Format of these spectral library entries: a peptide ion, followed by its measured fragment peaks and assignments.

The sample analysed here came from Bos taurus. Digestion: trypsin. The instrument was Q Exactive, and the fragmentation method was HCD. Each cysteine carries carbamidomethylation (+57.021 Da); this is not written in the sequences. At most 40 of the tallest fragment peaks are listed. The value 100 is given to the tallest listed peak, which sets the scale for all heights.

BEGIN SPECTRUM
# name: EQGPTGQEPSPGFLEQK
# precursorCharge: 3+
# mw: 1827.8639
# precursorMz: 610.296
x 147.113 abundance 16 ann y1
x 157.097 abundance 14 ann int PS-CO
x 173.092 abundance 10
x 185.092 abundance 19 ann int PS
x 186.088 abundance 11 ann int QG
x 201.087 abundance 34
x 212.103 abundance 11
x 240.098 abundance 11 ann b2-H2O
x 258.108 abundance 10 ann b2
x 258.145 abundance 9 ann y2-NH3
x 275.172 abundance 10 ann y2
x 300.155 abundance 54
x 303.975 abundance 14
x 355.071 abundance 17
x 409.724 abundance 58 ann y7++
x 411.712 abundance 17
x 477.208 abundance 10
x 495.220 abundance 14 ann b5-H2O
x 501.767 abundance 19 ann y9++
x 513.232 abundance 11 ann b5
x 517.298 abundance 12 ann y4
x 534.694 abundance 12
x 550.713 abundance 9
x 552.242 abundance 9 ann b6-H2O
x 570.253 abundance 15 ann b6
x 663.353 abundance 10
x 664.360 abundance 11
x 680.296 abundance 9 ann b7-H2O
x 681.291 abundance 9 ann b7-NH3
x 698.307 abundance 14 ann b7
x 721.389 abundance 21 ann y6
x 809.343 abundance 9 ann b8-H2O
x 810.340 abundance 9 ann b8-H2O M+1
x 818.441 abundance 92 ann y7
x 822.418 abundance 100
x 827.351 abundance 15 ann b8
x 897.507 abundance 19
x 905.474 abundance 15 ann y8
x 921.484 abundance 15
x 1002.526 abundance 39 ann y9
END SPECTRUM
Confidence: 0.99